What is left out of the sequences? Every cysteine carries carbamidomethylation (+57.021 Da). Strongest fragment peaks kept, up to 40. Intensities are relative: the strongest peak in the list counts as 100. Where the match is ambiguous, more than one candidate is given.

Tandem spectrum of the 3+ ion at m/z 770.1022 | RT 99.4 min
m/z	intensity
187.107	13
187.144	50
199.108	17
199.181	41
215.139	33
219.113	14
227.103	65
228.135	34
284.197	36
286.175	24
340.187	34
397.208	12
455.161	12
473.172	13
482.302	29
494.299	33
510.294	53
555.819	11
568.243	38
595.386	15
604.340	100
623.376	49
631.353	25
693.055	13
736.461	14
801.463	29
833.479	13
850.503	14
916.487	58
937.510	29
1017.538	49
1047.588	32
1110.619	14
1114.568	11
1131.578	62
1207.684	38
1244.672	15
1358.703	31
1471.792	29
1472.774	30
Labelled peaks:
494.299	y4
631.353	y5 +H
801.463	y7 +GL
916.487	y8 +N[+0.9840]
1017.538	y9 +T
1131.578	y10 +N
1244.672	y11 +L
1358.703	y12 +N
1471.792	y13 +L
1047.588	y19^2+
215.139	b2 +LT
1114.568	y10-NH3
187.144	a2
284.197	a3
340.187	int(PEL)
397.208	int(PELG)
510.294	int(PELGL)
623.376	int(PELGLI)
Sequences that fit: {"LTPELGLILNLNTN[+0.9840]GLHSFLK": "high, 99%"}
Modified residues: deamidation on N14
Formula: C106H174N26O31
Theoretical neutral mass: 2307.2838 Da
Intensity explained: 52%
From protein: Protein mono-ADP-ribosyltransferase PARP4 (PARP4, Q9UKK3)
Protein's organism: Homo sapiens
Residues whose order the peaks leave open: L1-T2, P3-I8, G15-L16, S18-K21

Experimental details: This sample is of Homo sapiens origin. Digestion: trypsin. Method used for fragmentation: HCD.